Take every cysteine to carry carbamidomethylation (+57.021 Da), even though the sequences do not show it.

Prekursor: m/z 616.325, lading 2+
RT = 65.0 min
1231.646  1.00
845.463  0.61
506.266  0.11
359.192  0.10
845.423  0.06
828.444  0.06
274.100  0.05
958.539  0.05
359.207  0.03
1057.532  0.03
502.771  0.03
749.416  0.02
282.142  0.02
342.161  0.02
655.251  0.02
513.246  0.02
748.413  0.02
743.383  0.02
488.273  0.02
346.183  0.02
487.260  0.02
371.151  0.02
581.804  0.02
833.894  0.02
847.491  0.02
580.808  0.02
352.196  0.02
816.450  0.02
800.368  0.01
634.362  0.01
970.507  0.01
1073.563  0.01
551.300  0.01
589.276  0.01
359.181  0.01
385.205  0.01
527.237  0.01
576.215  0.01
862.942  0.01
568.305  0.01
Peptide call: ASDIPNKFPSR
Estimated confidence: 0.99
Chemical formula: C54H86N16O17; Theoretical neutral mass: 1230.6357 Da; Explained intensity: 77%; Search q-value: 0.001; From protein: Metallophosphoesterase (Fjoh_4929, A5FA43); Residues the ladder does not order: none
Ion assignments:
mz,ion
1231.65,p
845.46,y7
506.27,y4
828.44,y7-NH3
274.10,b3
958.54,y8
359.21,y3
1057.53,b10
748.41,y6
580.81,y10++
634.36,y5
970.51,b9
1073.56,y9

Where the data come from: Sample: Flavobacterium johnsoniae. The sample: medium: CYE medium. Proteins were digested with trypsin. Note that the instrument was timsTOF Pro.